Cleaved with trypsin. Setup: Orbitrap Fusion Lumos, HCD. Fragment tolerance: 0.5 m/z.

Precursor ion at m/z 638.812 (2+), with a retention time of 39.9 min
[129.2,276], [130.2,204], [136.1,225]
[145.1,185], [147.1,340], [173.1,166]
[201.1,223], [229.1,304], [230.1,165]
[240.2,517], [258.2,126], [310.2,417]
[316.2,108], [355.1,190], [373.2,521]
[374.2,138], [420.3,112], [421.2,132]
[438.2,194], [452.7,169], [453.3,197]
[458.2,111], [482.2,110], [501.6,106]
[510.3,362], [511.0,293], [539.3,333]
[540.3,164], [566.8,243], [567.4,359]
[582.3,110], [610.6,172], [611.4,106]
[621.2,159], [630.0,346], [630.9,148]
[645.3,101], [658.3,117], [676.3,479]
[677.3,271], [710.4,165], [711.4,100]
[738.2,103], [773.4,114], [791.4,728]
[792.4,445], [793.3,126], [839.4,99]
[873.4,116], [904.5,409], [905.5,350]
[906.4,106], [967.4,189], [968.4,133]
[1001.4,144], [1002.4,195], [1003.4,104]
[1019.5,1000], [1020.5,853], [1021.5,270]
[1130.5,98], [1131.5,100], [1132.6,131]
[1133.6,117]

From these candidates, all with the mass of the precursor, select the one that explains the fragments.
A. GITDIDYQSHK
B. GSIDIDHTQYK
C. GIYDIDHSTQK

Selected: B, GSIDIDHTQYK.

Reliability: 99%
Fragment ions: 1019.5 y8, 791.4 y6, 373.2 b4, 240.2 b3-H2O, 676.3 y5, 792.4 y6 isotope, 310.2 y2, 904.5 y7, 510.3 y8++, 630.0 prec-H2O++, 147.1 y1, 539.3 y4, 677.3 y5 isotope, 566.8 y9++, 136.1 imm. Y, 1002.4 y8-NH3, 438.2 y3, 355.1 b4-H2O, 967.4 b9, 145.1 b2, 610.6 y10++, 710.4 a7, 1001.4 y8-H2O, 374.2 b4 isotope, 968.4 b9 isotope, 421.2 y3-NH3, 1132.6 y9, 258.2 b3, 1133.6 y9 isotope, 658.3 y5-H2O, 773.4 y6-H2O, 420.3 y3-H2O, 458.2 a5, 1003.4 y8-NH3 isotope, 738.2 b7, 839.4 b8, 1130.5 b10